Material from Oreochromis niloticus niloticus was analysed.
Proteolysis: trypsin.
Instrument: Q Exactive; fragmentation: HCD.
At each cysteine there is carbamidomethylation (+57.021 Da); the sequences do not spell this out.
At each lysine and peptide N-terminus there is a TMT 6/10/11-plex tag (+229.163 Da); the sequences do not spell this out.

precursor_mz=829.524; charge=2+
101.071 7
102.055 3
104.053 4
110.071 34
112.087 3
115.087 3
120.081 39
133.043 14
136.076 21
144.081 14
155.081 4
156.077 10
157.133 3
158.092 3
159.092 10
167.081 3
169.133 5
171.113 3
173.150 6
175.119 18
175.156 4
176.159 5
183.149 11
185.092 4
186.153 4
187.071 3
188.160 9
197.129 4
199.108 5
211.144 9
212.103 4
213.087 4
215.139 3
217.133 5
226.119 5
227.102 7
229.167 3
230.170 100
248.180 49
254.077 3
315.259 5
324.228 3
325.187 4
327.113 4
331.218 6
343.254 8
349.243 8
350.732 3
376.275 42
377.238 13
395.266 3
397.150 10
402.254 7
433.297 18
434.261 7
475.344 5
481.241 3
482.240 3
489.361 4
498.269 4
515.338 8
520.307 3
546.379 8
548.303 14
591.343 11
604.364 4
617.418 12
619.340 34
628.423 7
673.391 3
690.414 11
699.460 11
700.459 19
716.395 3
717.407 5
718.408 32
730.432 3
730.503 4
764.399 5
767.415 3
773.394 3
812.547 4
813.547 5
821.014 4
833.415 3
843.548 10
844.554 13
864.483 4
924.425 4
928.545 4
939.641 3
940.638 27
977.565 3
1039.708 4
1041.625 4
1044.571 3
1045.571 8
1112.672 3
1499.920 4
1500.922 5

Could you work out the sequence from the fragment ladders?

The precursor has m/z 829.524 and charge 2+, which gives a neutral mass of 1657.033 Da.

Beginning at water plus a proton (19.018), read the y ions from the C-terminus:
y1 376.275: +357.257 = K(+229.16)
y2 433.297: +57.022 = G
y3 546.379: +113.082 = L/I
y4 617.418: +71.039 = A
y5 730.503: +113.085 = L/I
y7 940.638: +210.135 = a gap that could be L/I + P
y8 1039.708: +99.070 = V
Last y -> MH+ (whole peptide): 618.33 = a stretch that the mass alone does not identify

b series, N-terminal residue first, counted from a proton (1.007):
b1 377.238: +376.231 = F with the terminal +229.16
b2 434.261: +57.023 = G
b3 548.303: +114.042 = N
b4 619.340: +71.037 = A
b5 718.408: +99.068 = V
b7 928.545: +210.137 = a gap that could be L/I + P
b8 1041.625: +113.080 = L/I
b9 1112.672: +71.047 = A
MH+ less water exceeds the last b ion by 527.36, corresponding to a stretch that the mass alone does not identify

The steps fix FGNAV{210.137}LALGK, where a mass stands for residues that they leave open. L stands for leucine or isoleucine, which have the same mass.

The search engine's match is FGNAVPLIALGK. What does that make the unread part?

PL weighs 210.137, for the gap of 210.137.
Total: 1657.033 Da calculated, 1657.033 Da from the precursor.

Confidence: 0.99
Annotated peaks: 120.081 -> immonium F | 230.170 -> cleaved tag | 324.228 -> int. PLI | 349.243 -> a1 | 376.275 -> y1 | 377.238 -> b1 | 395.266 -> int. PLIA | 433.297 -> y2 | 434.261 -> b2 | 520.307 -> a3 | 546.379 -> y3 | 548.303 -> b3 | 591.343 -> a4 | 617.418 -> y4 | 619.340 -> b4 | 690.414 -> a5 | 718.408 -> b5 | 730.503 -> y5 | 821.014 -> parent-17^2 | 928.545 -> b7 | 940.638 -> y7 | 1039.708 -> y8 | 1041.625 -> b8 | 1112.672 -> b9